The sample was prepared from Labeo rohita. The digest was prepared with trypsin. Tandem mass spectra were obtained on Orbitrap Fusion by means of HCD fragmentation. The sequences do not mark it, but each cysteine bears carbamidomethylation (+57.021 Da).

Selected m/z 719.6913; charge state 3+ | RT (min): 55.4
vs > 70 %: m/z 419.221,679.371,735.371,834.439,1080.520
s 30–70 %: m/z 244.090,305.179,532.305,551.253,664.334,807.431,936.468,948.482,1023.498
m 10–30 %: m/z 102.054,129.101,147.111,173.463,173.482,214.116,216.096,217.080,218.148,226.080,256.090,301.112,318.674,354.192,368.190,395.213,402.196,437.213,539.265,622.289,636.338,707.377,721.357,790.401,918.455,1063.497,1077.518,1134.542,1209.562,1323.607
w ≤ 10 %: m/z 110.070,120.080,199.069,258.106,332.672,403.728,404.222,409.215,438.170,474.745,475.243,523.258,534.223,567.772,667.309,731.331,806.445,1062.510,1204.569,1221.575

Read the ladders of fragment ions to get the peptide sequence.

Neutral mass 2156.052 Da (precursor m/z 719.6913, 3+).

Start at 19.018 (water plus a proton) and follow the y series from the C-terminus:
y1 147.111: +128.093 = K
y2 218.148: +71.037 = A
y3 305.179: +87.031 = S
y4 419.221: +114.042 = N
y5 532.305: +113.084 = L/I
y6 679.371: +147.066 = F
y7 807.431: +128.060 = Q
y8 936.468: +129.037 = E
y9 1023.498: +87.030 = S
y10 1080.520: +57.022 = G
y11 1209.562: +129.042 = E
y12 1323.607: +114.045 = N
Last y ion to MH+: 833.45 = a gap, not read here

Start at 1.007 (a proton) and follow the b series from the N-terminus:
b? 437.213: +436.206 = a gap, not read here
b? 551.253: +114.040 = N
b? 664.334: +113.081 = L/I
b? 735.371: +71.037 = A
b? 834.439: +99.068 = V
b? 948.482: +114.043 = N
b? 1077.518: +129.036 = E
b? 1134.542: +57.024 = G
b? 1221.575: +87.033 = S

Together the steps give <436.206>NLAVNEGSEQFLNSAK, with each open stretch written as its mass. I and L are not distinguished.

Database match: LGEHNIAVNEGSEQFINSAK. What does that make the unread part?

Gap 436.206 -> LGEH (436.207)
Peptide mass: 2156.050 Da (calculated).

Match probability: 99%
Ion assignments: b7 (735.371), b8 (834.439), y6 (679.371), y4 (419.221), y10 (1080.520), y5 (532.305), y7 (807.431), b6 (664.334), b9 (948.482), b5 (551.253), y8 (936.468), y3 (305.179), y9 (1023.498), int NE (244.090), y7-NH3 (790.401), immonium E (102.054), y11 (1209.562), y1 (147.111), y2 (218.148), b7^2+ (368.190), b10 (1077.518), int NE-H2O (226.080), b10^2+ (539.265), y10-NH3 (1063.497), y12 (1323.607), b4 (437.213), int NE-CO (216.096), int NEG (301.112), int VN (214.116), y8-H2O (918.455), a7 (707.377), a6 (636.338), y7-H2O^2+ (395.213), int SE (217.080), y4-NH3 (402.196), y1-H2O (129.101), b11 (1134.542), y10-H2O (1062.510), int SE-H2O (199.069), a5 (523.258), a8 (806.445), immonium F (120.080), b9^2+ iso1 (475.243), b11^2+ (567.772), y7^2+ (404.222), b9^2+ (474.745), b12 (1221.575), int GEHN (438.170), a4 (409.215), int EQ (258.106), b5-NH3 (534.223), immonium H (110.070), b6^2+ (332.672), b14-NH3^2+ (731.331)